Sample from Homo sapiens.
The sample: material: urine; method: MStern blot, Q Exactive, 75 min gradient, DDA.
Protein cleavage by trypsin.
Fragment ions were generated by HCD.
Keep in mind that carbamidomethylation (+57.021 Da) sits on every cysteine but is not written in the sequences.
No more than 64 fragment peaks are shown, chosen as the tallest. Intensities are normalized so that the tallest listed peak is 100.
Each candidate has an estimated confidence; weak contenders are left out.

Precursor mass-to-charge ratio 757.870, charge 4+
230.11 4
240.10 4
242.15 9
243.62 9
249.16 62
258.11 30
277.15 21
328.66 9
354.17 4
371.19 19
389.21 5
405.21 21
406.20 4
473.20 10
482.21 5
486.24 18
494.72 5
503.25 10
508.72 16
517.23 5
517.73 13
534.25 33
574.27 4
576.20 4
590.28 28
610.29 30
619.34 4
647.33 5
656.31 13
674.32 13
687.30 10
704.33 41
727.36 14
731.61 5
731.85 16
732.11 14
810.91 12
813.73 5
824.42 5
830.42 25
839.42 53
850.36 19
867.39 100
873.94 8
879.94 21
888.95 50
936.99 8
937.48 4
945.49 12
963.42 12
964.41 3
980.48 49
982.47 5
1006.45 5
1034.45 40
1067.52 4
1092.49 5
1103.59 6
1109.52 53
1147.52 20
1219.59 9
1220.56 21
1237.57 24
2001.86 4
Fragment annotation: 389.21 [y3 +NQK]; 503.25 [y4 +N]; 590.28 [y5 +S]; 704.33 [y6 +N]; 867.39 [y7 +Y]; 980.48 [y8 +I]; 1109.52 [y9 +E]; 1237.57 [y10 +Q]; 813.73 [b20 3+]; 243.62 [y4-NH3 2+]; 687.30 [y6-NH3]; 850.36 [y7-NH3]; 1092.49 [y9-NH3]; 1219.59 [y10-H2O]; 1220.56 [y10-NH3]; 610.29 [y10-H2O 2+]; 371.19 [int(LQE)]; 405.21 [int(YLQ)]; 534.25 [int(YLQE)]
Match: (+42.01)-YEASILTHDSSIRYLQEIYNSNNQK
Confidence: 90%
Alternatives: nothing close
Chemical formula: C132H202N36O46
Protein match: Fibrinogen gamma chain (FGG, P02679)
Species: Homo sapiens
Observed mass: 3027.451 Da
Residues whose order the peaks leave open: Y1-L15, N23-K25